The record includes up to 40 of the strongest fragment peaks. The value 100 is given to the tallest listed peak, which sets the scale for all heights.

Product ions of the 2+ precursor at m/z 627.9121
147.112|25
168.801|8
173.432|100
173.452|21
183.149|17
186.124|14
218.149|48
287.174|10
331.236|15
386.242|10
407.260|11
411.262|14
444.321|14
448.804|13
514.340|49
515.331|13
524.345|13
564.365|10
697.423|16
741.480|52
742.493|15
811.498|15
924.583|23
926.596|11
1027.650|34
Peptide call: KVTGKPTVIIAK
Conf.: almost certain, 99%
Mods: none | Molecular formula: C58H107N15O15 | Precursor mass error: +2.0 ppm | Share of listed intensity explained: 59% | Bond coverage: 8 of 11 | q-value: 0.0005 | Source protein: Transketolase, N-terminal (Sedoheptulose-7-phosphate:D-glyceraldehyde-3-phosphate glycolaldehydetransferase) (tkt1, Q185J6) | Neutral mass: 1253.810 Da | Stretches of unproven order: K1-V2, P6-V8
Ion assignments: y1 147.112, internal-GK 186.124, y2 218.149, y3 331.236, b4 386.242, internal-PTVI 411.262, y4 444.321, b5 514.340, internal-PTVII 524.345, y7 741.480, b8 811.498, b9 924.583, y9 926.596, y10 1027.650

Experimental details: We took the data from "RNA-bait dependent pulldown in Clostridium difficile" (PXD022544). Organism: Clostridioides difficile 630. RNA-binding proteins of Clostridium difficile strain 630 were captured from cell lysate with biotinylated bait RNAs on streptavidin beads and identified by mass spectrometry. The sample: strain: 630; material: cell lysate; extract: RNA-bait pull-down eluate (streptavidin beads). Digestion: trypsin. Mass spectrometer Orbitrap Fusion, fragmentation HCD.